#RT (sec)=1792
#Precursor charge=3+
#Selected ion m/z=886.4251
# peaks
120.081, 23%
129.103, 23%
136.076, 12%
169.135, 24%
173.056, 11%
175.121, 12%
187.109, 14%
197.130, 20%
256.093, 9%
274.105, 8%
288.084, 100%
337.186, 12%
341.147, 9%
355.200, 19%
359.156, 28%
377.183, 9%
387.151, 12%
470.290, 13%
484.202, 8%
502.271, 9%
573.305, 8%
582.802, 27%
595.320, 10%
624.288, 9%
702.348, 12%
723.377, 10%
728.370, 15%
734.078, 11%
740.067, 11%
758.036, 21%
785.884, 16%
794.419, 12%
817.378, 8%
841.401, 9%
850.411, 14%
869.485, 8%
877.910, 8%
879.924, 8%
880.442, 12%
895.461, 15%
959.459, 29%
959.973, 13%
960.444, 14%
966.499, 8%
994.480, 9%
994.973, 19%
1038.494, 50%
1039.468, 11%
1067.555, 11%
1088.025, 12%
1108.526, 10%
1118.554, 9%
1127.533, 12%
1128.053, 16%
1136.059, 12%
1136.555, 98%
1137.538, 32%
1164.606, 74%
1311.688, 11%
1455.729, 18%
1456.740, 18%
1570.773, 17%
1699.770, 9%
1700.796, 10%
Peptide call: GDDVPVSAFAENGSFPTATAQYEKR (prob. 0.99)
Error: +4.9 ppm
Share of listed intensity explained: 55%
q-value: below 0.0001
Protein match: Pyruvate:ferredoxin oxidoreductase (nifJ, A0A4P6HK05)
Precursor neutral mass: 2656.253 Da
Peak assignments: b3 288.084 | y10 1164.606 | b10 959.459 | a4 359.156 | y10++ 582.802 | internal-VP-CO 169.135 | Imm-F 120.081 | internal-VP 197.130 | y18++ 13C 994.973 | internal-PVSA 355.200 | y13 13C 1456.740 | y13 1455.729 | y13++ 728.370 | y7 895.461 | internal-VS 187.109 | y21-NH3++ 1127.533 | y6 794.419 | y1 175.121 | y21++ 1136.059 | Imm-Y 136.076 | b4 387.151 | y11 1311.688 | y9 1067.555 | b2 173.056 | y4 595.320 | y5 723.377 | internal-SAFA 377.183 | y18++ 994.480 | internal-PVSAF 502.271 | y15-NH3++ 841.401 | y8 966.499 | internal-PVSAFA 573.305 | b5 484.202

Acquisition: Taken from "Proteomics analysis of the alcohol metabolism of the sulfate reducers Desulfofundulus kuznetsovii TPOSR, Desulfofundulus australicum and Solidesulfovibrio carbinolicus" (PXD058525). Sample conditions: material: cells; genotype: wild type; treatment: electron donor: methanol; dose: 20 mM; medium: sulfate basal medium with cobalt and vitamin B12; time: mid-exponential phase. The proteins underwent trypsin digestion. Run on Orbitrap Exploris 480, fragmented with HCD.